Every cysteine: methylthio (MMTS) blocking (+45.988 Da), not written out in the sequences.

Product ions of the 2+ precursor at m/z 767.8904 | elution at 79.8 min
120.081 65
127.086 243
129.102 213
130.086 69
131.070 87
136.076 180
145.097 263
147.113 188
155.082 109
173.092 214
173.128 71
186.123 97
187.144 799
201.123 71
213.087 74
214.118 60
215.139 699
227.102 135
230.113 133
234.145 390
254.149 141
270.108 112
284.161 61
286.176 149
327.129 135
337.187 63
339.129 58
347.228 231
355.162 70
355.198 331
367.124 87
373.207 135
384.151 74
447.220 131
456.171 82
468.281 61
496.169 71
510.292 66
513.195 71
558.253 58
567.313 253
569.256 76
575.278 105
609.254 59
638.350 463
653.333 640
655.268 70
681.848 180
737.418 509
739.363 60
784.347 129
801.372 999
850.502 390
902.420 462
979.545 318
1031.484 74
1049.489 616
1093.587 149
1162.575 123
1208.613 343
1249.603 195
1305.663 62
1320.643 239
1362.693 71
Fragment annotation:
120.081	imm F
129.102	y1-H2O
130.086	y1-NH3
147.113	y1
173.128	SI-CO internal
187.144	a2
201.123	SI internal
215.139	b2
227.102	PE internal
286.176	b3
355.162	PEQ internal
355.198	b4-H2O
373.207	b4
447.220	y4
468.281	b5-H2O
558.253	y5-NH3
575.278	y5
655.268	PEQNGE internal
784.347	y7-NH3
801.372	y7
902.420	y8
1031.484	y9-H2O
1049.489	y9
1162.575	y10
1249.603	y11
1320.643	y12
Potential peptides:
  TLASIFTPEQNGEK 99%
Modifications: none | Formula: C67H107N17O24 | Calculated monoisotopic mass: 1533.7675 Da | Precursor error: -0.8 ppm | Cleavages seen: 9 of 13 | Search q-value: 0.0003 | Precursor neutral mass: 1533.766 Da | Order taken from the database: T1-L2, P8-E9, N11-E13

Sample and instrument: organism=Marchantia polymorpha. The enzyme used for digestion was trypsin. The mass spectrometer used was Orbitrap Exploris 480, with HCD as the fragmentation method.